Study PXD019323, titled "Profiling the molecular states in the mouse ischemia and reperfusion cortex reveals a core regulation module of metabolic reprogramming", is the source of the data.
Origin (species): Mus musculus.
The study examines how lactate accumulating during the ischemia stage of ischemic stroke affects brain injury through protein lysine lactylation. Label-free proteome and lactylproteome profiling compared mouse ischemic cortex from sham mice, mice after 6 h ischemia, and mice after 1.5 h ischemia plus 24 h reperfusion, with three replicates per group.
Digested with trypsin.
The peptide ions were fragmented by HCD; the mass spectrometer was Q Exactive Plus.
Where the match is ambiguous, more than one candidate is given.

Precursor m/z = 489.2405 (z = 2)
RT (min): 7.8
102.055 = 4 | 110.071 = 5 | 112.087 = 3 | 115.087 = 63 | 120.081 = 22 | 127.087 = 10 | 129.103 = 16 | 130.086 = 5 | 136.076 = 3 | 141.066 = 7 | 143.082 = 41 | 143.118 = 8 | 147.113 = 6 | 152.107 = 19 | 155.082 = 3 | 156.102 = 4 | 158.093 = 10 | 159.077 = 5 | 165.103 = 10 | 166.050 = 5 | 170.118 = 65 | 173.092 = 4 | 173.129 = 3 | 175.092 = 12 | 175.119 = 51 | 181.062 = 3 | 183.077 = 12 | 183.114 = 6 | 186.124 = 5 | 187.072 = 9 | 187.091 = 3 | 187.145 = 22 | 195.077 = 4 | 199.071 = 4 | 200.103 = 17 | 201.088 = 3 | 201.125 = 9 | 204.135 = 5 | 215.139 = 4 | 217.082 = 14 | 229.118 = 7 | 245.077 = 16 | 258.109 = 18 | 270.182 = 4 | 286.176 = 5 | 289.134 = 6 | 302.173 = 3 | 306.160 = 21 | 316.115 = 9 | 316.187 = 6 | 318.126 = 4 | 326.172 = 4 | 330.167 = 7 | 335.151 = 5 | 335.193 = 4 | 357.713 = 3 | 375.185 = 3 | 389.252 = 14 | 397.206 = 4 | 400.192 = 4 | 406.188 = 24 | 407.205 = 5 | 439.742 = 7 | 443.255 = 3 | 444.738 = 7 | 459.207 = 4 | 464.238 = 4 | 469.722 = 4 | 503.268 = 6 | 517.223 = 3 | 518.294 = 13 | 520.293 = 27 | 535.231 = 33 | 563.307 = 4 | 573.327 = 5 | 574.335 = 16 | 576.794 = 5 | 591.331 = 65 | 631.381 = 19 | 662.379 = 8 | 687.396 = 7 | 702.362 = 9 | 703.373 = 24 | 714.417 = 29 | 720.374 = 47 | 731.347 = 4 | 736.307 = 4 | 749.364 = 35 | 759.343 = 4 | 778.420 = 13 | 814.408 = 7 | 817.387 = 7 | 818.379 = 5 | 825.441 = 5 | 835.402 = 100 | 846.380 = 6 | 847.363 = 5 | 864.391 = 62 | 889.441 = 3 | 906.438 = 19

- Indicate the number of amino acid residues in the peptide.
  Residue count: 8.

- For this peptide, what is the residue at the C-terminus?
  Arginine, R.

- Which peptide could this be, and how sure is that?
  AADEAK[hydroxyisobutyryl]MR, probability 90%

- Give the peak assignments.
  imm(E) = 102.055, imm(R-NH3) = 112.087, a2 = 115.087, b2 = 143.082, y1-NH3 = 158.093, y1 = 175.119, b3 = 258.109, y2-NH3 = 289.134, y2 = 306.160, internal ADE = 316.115, y3-NH3 = 503.268, y3 = 520.293, y4 = 591.331, y5-H2O = 702.362, y5 = 720.374, y6-H2O = 817.387, y6-NH3 = 818.379, y6 = 835.402, y7 = 906.438

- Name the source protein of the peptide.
  ATP-dependent RNA helicase DHX15 (Dhx15, O35286), residues 609 to 616.

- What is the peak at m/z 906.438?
  For m/z 906.438, the assignment is y7: the last 7 residues (ADEAKMR), charge 1+.

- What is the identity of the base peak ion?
  The peak at m/z 835.402 is the ion y6, which here means the last 6 residues (DEAKMR), charge 1+.

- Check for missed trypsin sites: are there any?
  No site was missed.